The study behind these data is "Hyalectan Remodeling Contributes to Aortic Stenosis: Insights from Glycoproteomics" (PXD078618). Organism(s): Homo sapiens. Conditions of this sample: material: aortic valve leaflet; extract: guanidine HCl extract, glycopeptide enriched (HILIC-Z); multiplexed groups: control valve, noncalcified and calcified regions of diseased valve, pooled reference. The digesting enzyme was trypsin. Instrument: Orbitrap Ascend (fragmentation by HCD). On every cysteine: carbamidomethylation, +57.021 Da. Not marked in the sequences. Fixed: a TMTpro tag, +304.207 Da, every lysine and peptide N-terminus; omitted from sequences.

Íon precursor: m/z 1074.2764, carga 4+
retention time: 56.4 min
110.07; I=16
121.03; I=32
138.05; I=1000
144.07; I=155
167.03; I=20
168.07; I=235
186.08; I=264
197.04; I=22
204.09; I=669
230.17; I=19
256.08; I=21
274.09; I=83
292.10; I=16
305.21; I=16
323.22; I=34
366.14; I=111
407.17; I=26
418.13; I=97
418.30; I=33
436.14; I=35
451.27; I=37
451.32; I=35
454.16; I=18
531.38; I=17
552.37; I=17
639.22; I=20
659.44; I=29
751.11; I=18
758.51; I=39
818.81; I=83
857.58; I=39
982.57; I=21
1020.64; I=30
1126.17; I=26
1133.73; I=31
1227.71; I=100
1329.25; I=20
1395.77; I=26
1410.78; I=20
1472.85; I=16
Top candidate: none found
Observed mass: 4293.076 Da